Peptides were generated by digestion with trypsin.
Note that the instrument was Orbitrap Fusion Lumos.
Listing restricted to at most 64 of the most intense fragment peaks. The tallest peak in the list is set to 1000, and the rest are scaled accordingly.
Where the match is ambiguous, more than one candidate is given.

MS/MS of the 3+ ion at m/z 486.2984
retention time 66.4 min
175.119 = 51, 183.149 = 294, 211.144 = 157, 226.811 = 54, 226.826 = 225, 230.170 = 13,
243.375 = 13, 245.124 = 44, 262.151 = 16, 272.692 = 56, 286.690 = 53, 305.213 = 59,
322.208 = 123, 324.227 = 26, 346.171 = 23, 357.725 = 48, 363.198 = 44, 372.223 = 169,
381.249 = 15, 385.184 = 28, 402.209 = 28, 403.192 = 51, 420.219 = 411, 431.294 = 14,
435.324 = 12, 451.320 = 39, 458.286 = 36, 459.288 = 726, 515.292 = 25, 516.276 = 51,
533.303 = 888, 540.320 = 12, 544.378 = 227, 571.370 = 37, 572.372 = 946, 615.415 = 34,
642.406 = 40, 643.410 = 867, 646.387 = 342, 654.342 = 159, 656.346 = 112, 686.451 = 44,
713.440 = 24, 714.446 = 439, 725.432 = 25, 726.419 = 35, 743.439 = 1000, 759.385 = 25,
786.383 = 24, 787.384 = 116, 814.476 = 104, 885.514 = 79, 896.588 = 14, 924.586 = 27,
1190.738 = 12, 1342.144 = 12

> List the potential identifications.
[TMTpro]-PGIAAPIIGTSR
Estimated probability: 0.99

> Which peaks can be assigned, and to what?
175.119 → y1+
183.149 → int. PI-CO
211.144 → int. PI
245.124 → y2-NH3+
262.151 → y2+
305.213 → cleaved tag
324.227 → int. PII
346.171 → y3-NH3+
363.198 → y3+
372.223 → y7++
381.249 → int. PIIG
402.209 → y4-H2O+
403.192 → y4-NH3+
420.219 → y4+
431.294 → a2+
459.288 → b2+
515.292 → y5-H2O+
516.276 → y5-NH3+
533.303 → y5+
544.378 → a3+
572.372 → b3+
615.415 → a4+
643.410 → b4+
646.387 → y6+
686.451 → a5+
714.446 → b5+
725.432 → y7-H2O+
726.419 → y7-NH3+
743.439 → y7+
814.476 → y8+
885.514 → y9+
896.588 → a7+
924.586 → b7+

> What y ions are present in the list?
y1, y2, y3, y4, y5, y6, y7, y8 and y9.

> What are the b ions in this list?
b2, b3, b4, b5 and b7.

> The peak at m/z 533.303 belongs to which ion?
It is y5+ at m/z 533.303: the last 5 residues (IGTSR), charge 1+.

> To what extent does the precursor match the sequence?
m/z calculated: 486.2984. Resulting error: 0.0 ppm.